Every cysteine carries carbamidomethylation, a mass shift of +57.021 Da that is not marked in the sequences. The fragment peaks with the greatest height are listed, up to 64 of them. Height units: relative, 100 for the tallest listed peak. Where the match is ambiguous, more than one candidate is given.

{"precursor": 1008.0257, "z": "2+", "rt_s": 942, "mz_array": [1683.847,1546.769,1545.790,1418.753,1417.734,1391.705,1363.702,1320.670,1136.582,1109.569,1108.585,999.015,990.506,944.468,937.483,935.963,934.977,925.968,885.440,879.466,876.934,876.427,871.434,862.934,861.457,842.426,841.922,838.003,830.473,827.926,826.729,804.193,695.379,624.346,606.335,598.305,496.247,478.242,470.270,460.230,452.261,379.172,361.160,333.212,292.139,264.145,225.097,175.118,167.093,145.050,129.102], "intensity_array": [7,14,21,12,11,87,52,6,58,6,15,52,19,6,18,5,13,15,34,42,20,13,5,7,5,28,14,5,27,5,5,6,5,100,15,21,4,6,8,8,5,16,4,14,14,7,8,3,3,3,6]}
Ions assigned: {"333.212": "y(3)", "470.270": "y(4)", "624.346": "y(6)", "695.379": "y(7)", "879.466": "y(9)", "1417.734": "y(14)", "598.305": "b(5)", "937.483": "b(8)", "1136.582": "b(10)", "1320.670": "b(12)", "1391.705": "b(13)", "1545.790": "b(15)", "841.922": "b(16)^2", "885.440": "b(17)^2", "934.977": "b(18)^2", "129.102": "y(1)-18", "452.261": "y(4)-18", "606.335": "y(6)-18", "861.457": "y(9)-18", "990.506": "b(9)-18", "496.247": "b(9)-17^2", "876.427": "b(17)-18^2", "876.934": "b(17)-17^2", "925.968": "b(18)-18^2", "1108.585": "a(10)", "1363.702": "a(13)", "999.015": "precursor-18^2", "225.097": "int HS", "292.139": "int PGH", "379.172": "int PGHS", "478.242": "int PGHSV", "842.426": "b(16)^2 isotope"}
Proposed sequence: GQQQRPLEAQPSAPGHSVK
Posterior probability: 0.99
PTMs: none
Elemental formula: C85H139N29O28
Error: +1.2 ppm
Matched intensity: 84%
Neutral mass: 2014.037 Da
Order taken from the database: G1-R5, P6-E8, A9-Q10, P11-S12, P14-G15

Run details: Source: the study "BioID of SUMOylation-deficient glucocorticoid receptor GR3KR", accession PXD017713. Sample: Homo sapiens. The enzyme used for digestion was trypsin. Instrument: LTQ Orbitrap Elite; fragmentation: HCD.